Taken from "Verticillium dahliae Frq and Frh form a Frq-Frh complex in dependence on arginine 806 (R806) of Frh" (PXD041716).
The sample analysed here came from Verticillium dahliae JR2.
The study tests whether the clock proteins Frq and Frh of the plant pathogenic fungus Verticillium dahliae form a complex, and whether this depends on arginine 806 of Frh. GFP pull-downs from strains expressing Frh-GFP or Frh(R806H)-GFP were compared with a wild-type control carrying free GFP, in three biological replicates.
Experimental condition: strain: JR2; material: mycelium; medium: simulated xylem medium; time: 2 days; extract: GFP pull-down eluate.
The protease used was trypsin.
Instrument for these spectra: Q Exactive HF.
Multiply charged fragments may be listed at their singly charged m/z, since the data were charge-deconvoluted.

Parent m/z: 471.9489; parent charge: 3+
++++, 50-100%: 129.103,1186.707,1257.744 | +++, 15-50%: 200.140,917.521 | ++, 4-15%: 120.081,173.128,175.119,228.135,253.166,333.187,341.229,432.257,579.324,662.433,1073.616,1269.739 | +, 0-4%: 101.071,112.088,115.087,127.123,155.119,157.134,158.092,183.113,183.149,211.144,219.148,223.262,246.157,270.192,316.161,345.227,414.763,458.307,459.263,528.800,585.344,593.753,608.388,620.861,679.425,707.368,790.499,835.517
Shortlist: {"(cam)-VALRPLQFVSAR": "85%"}
PTMs: carbamidomethylation on the N-terminus | Chemical formula: C64H108N20O16 | Calculated monoisotopic mass: 1412.8252 Da | Bond coverage: 9 of 11 | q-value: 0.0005 | From protein: 40S ribosomal protein S7 (BJF96_g3315, A0A2J8D313) | Position in protein: 40-51 | Species: Verticillium dahliae | Residues the ladder does not order: P5-Q7
Assignments:
175.119	y1
246.157	y2
333.187	y3
432.257	y4
579.324	y5
917.521	y8
459.263	y8++
1073.616	y9
1186.707	y10
1257.744	y11
228.135	b2
835.517	b7
158.092	y1-NH3
316.161	y3-NH3
528.800	y9-NH3++
585.344	y10-NH3++
620.861	y11-NH3++
345.227	b6-H2O++
129.103	a1
200.140	a2
183.149	int(PL-CO)
211.144	int(PL)
270.192	int(LR)
341.229	int(ALR)
101.071	immonium Q
112.088	immonium R-NH3
120.081	immonium F